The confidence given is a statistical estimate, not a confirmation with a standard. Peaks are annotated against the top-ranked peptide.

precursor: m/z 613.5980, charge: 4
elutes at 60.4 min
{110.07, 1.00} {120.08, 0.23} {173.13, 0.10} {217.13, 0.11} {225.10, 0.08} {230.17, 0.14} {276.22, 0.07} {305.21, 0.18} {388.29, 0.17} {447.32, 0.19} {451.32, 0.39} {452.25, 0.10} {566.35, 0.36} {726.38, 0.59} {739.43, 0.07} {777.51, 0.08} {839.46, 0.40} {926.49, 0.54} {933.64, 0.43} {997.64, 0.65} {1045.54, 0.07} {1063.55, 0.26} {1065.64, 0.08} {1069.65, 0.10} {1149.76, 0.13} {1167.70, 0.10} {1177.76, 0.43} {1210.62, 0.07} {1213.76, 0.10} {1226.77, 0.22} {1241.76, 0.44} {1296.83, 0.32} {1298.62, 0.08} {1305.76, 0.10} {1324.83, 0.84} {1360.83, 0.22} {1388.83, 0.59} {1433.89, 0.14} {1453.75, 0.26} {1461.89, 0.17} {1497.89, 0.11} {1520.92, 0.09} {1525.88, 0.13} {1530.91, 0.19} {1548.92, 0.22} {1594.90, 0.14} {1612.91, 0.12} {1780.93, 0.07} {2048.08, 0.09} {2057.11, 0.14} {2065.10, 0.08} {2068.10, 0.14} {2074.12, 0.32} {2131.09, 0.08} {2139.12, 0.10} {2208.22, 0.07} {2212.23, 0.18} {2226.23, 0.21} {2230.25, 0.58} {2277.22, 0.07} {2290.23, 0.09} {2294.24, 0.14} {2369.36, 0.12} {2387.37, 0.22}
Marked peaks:
mz,ion
451.32,y_1+ +K[+304.2071]
566.35,y_2+ +D
726.38,y_3+ +C[+57.0215]
839.46,y_4+ +L
926.49,y_5+ +S
1063.55,y_6+ +H
1210.62,y_7+ +F
452.25,b_1+ +[+304.2071]-M[+15.9949]
997.64,b_3+ +IK[+304.2071]
1241.76,b_5+ +PF
1388.83,b_6+ +F
1525.88,b_7+ +H
1612.91,b_8+ +S
1045.54,y_6-H2O+
933.64,b_3-CH4SO+
1177.76,b_5-CH4SO+
1324.83,b_6-CH4SO+
1461.89,b_7-CH4SO+
1548.92,b_8-CH4SO+
1594.90,b_8-H2O+
1213.76,a_5+
1360.83,a_6+
1497.89,a_7+
225.10,int. HS
110.07,H immonium
120.08,F immonium
305.21,cleaved tag
First choice: [+304.2071]-M[+15.9949]IK[+304.2071]PFFHSLC[+57.0215]DK[+304.2071] (99%)
Chemical formula: C94[13C]21H182N20[15N]6O27S2; Calculated monoisotopic mass: 2450.3636 Da; Precursor error: -0.3 ppm; Share of listed intensity explained: 62%; Neutral mass: 2450.363 Da

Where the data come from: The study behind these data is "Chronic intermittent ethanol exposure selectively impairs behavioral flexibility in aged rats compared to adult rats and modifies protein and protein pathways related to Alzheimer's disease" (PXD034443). The analysed material came from Rattus norvegicus. The enzyme used for digestion was trypsin. Data acquired on Q Exactive HF.